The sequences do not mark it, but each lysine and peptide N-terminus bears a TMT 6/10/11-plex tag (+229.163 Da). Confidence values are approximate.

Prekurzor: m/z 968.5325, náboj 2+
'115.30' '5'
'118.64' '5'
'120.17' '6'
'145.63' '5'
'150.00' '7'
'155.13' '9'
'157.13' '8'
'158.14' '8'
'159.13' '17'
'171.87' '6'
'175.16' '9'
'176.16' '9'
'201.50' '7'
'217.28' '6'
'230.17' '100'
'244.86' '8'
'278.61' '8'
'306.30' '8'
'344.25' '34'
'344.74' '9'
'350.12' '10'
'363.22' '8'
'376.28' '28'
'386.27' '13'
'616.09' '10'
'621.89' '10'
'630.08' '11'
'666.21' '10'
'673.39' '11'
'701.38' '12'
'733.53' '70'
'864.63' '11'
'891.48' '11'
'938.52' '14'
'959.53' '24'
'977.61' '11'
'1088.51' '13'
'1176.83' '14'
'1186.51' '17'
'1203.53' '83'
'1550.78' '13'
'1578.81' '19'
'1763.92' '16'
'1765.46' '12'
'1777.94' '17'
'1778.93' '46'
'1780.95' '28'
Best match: RGEEEEEDKK, very high, 99%
Elemental formula: C73[13C]12H141N18[15N]3O29
Explained intensity: 48%
Observed mass: 1935.050 Da
Peak identities: {"intact tag": 230.17, "y1+": 376.28, "b1+": 386.27, "a4+": 673.39, "b4+": 701.38, "y2+": 733.53, "parent-H2O++": 959.53, "y4+": 977.61, "b7+": 1088.51, "b8-NH3+": 1186.51, "b8+": 1203.53, "y9+": 1550.78}

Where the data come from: The sample under study is from Lathyrus oleraceus subsp. oleraceus. Sample conditions: material: seed protein isolate. The digestion used trypsin. Instrument = Q Exactive; fragmentation = HCD.